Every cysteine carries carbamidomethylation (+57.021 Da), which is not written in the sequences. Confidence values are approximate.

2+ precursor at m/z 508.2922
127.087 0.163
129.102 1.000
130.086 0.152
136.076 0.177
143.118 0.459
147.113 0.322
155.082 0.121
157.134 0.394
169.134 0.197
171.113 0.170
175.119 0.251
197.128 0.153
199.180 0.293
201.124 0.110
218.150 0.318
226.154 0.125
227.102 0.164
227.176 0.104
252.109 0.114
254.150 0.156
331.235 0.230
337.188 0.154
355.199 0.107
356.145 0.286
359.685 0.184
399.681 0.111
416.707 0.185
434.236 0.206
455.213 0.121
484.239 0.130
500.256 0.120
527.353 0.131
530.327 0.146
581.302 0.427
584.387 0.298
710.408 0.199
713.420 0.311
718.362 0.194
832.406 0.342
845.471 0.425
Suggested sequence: AVDTVE[+14.0157]IVR 35%; else none of these 65%
Precursor neutral mass: 1014.570 Da
Assignments: 143.118 -> a2 | 171.113 -> b2 | 175.119 -> y1 | 530.327 -> y4 | 713.420 -> y6-NH3 | 845.471 -> y7

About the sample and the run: Conditions of this sample: organism: Metallosphaera javensis; material: whole cells; treatment: none (host monoculture). Cleavage enzyme: trypsin. Instrument and fragmentation method: Orbitrap Exploris 480, HCD.